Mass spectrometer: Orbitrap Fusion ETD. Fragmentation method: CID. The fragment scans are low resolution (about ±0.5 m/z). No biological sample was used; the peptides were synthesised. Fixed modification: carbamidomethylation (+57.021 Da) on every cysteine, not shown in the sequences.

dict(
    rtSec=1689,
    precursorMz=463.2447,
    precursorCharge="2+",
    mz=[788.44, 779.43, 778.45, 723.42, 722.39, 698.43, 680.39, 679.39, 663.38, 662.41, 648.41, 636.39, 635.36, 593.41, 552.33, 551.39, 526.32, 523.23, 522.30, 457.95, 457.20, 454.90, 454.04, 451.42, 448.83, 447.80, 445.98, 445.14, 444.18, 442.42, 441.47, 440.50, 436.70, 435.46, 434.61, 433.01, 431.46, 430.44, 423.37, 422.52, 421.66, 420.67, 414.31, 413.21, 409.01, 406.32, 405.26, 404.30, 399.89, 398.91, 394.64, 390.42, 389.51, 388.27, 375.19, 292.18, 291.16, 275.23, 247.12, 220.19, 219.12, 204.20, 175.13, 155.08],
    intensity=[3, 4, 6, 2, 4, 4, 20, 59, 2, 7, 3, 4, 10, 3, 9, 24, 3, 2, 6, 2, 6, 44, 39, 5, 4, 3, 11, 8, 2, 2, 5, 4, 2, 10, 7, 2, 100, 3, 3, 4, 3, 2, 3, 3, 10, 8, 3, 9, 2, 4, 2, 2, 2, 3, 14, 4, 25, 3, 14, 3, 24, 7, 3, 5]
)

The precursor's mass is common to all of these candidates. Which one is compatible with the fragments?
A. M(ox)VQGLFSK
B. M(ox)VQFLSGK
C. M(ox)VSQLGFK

Answer: B (M(ox)VQFLSGK).

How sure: 99%
Explained peaks:
  204.20 y2
  219.12 a2
  247.12 b2
  291.16 y3
  375.19 b3
  404.30 y4
  405.26 y4+i
  454.04 parent-18^2
  522.30 b4
  523.23 b4+i
  551.39 y5
  552.33 y5+i
  635.36 b5
  636.39 b5+i
  662.41 y6-17
  663.38 y6-17+i
  679.39 y6
  680.39 y6+i
  722.39 b6
  723.42 b6+i
  778.45 y7
  779.43 b7